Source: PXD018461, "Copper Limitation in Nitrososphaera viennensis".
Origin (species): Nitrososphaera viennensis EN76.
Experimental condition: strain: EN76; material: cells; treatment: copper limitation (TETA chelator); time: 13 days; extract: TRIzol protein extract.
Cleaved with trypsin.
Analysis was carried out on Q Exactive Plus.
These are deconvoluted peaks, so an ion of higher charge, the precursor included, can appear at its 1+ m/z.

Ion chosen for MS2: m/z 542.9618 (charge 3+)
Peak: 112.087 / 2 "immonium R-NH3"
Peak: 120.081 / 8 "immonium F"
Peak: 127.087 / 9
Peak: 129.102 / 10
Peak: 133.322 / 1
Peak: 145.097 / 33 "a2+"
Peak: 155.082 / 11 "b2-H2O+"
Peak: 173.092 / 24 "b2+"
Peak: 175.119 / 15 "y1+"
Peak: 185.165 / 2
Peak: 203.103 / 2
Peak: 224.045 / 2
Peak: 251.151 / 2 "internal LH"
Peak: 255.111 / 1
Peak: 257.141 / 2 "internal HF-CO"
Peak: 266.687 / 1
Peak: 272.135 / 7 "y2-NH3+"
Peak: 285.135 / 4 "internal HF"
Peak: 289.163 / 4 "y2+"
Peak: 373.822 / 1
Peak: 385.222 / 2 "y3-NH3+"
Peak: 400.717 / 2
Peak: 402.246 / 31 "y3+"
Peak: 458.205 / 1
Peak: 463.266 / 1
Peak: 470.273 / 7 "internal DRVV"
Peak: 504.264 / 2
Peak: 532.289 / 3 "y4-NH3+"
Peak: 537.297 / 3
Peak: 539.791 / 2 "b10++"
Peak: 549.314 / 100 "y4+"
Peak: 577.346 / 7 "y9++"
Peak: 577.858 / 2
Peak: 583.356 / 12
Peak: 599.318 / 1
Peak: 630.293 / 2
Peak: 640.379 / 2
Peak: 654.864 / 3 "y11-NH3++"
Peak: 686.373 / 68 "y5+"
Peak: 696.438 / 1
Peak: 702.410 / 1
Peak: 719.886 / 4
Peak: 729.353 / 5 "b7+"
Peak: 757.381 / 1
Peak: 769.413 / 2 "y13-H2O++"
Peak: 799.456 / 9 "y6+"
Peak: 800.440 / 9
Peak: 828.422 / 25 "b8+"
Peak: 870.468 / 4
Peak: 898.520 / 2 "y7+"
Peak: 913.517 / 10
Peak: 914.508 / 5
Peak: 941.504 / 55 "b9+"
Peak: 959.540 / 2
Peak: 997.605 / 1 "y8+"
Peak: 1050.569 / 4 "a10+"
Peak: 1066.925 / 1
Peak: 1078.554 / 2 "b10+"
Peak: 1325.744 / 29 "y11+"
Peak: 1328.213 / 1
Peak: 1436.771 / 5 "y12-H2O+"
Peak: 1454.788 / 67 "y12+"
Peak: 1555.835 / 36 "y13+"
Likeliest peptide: ATEGDRVVLHFINR, confident, 99%
Precursor mass error: -0.1 ppm
Backbone bonds with an ion: 12 of 13
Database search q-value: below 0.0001
From protein: Copper-containing nitrite reductase (NVIE_019250, A0A060HHW1)
Residues: 90-103
Organism: Nitrososphaera viennensis
Precursor neutral mass: 1625.864 Da
Order not fixed by the main ion series: G4-D5